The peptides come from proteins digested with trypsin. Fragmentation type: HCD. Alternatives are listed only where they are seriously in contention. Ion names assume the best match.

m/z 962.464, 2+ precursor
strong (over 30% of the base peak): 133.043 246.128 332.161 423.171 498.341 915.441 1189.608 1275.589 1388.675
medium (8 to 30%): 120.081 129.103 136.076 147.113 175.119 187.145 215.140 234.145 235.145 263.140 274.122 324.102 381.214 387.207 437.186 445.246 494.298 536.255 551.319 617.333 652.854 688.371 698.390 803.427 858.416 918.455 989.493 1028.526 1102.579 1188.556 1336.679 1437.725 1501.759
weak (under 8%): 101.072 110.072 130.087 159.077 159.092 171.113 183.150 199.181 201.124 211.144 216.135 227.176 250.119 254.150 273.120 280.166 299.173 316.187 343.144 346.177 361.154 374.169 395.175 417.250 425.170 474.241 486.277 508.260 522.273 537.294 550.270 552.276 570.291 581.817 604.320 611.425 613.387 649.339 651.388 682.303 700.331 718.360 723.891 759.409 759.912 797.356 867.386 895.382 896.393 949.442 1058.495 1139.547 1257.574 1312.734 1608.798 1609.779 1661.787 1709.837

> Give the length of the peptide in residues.
The peptide has 16 residues.

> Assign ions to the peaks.
147.113,y1
234.145,y2
381.214,y3
494.298,y4
551.319,y5
698.390,y6
858.416,y7
915.441,y8
1028.526,y9
1188.556,y10
1275.589,y11
1388.675,y12
1501.759,y13
1661.787,y14
263.140,b2
423.171,b3
536.255,b4
649.339,b5
129.103,y1-H2O
130.087,y1-NH3
216.135,y2-H2O
1257.574,y11-H2O
718.360,b6-H2O
235.145,a2
395.175,a3
508.260,a4
171.113,internal IG
199.181,internal II-CO
201.124,internal IS
227.176,internal II
246.128,internal C[Carbamidomethyl]I-CO
274.122,internal C[Carbamidomethyl]I
324.102,internal YC[Carbamidomethyl]
343.144,internal ISC[Carbamidomethyl]-H2O
361.154,internal ISC[Carbamidomethyl]
387.207,internal C[Carbamidomethyl]II
437.186,internal YC[Carbamidomethyl]I
474.241,internal C[Carbamidomethyl]IIS
550.270,internal YC[Carbamidomethyl]II
120.081,imm. F
133.043,imm. C(cam)
136.076,imm. Y

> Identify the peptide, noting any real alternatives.
VYC[Carbamidomethyl]IISC[Carbamidomethyl]IGC[Carbamidomethyl]FGLFSK, confident